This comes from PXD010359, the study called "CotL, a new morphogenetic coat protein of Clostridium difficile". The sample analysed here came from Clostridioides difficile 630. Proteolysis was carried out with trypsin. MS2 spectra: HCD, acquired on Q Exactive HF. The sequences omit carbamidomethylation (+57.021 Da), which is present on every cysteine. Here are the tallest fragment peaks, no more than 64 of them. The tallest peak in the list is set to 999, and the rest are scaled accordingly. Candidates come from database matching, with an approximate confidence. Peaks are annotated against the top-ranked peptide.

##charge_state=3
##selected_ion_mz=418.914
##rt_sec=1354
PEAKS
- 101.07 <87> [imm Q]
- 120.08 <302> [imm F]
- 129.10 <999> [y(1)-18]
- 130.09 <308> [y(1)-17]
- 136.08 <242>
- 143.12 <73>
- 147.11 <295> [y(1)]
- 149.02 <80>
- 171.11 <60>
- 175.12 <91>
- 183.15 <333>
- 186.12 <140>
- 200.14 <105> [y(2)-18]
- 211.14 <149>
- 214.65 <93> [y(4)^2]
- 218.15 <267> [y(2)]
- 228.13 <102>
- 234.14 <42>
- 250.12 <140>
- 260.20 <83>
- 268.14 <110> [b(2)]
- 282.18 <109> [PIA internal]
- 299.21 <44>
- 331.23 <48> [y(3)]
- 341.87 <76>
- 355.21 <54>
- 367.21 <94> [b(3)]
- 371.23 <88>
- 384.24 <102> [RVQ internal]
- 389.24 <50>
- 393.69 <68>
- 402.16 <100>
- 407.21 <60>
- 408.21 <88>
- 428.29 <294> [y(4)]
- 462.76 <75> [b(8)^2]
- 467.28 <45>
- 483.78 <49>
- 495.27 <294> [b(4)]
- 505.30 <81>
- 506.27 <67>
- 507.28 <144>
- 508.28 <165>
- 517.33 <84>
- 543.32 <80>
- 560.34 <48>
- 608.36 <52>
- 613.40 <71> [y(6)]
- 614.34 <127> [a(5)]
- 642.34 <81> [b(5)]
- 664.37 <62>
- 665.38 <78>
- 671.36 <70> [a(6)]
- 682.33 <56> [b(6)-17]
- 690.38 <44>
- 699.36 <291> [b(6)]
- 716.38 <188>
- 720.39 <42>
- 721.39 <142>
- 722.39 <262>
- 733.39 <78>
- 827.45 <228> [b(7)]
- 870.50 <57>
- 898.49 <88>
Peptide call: [-17.0265]-QRVQFGKPIAK [0.99]
Share of listed intensity explained: 53% | Bond coverage: 9 of 10 | Protein match: Acyl-CoA dehydrogenase, short-chain specific (acdB, Q188I5) | Location: 265-275 | Species: Clostridioides difficile | Precursor neutral mass: 1253.720 Da | Order not shown by the fragments: Q1-R2